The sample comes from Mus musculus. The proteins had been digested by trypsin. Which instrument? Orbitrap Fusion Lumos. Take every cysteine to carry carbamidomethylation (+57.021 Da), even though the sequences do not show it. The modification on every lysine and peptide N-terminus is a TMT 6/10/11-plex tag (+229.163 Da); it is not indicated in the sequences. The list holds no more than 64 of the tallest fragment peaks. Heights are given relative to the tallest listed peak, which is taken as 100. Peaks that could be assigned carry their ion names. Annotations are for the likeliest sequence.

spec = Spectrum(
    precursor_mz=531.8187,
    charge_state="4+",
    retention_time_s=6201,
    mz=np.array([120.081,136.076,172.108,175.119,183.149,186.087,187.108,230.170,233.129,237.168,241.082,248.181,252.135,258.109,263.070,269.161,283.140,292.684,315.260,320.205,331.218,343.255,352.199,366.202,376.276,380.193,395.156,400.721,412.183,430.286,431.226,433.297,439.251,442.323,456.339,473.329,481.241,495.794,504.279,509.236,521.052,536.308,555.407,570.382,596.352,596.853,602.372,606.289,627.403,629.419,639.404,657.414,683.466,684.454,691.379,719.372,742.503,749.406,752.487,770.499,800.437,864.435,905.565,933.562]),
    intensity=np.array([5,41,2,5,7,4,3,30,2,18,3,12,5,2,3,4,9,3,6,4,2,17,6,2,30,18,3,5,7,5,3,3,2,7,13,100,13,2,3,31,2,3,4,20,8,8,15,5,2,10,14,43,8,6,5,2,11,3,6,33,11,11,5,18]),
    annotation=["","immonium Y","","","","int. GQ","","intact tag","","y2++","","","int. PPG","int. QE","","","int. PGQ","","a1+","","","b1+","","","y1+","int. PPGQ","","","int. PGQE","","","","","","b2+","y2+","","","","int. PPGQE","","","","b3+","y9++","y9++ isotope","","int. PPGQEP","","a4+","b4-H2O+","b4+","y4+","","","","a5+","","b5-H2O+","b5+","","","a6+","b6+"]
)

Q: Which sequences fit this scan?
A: LINSLYPPGQEPIPK (0.99)

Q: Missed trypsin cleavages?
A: Zero.

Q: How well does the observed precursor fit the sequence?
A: Theoretical m/z 531.8172; mass error +2.9 ppm.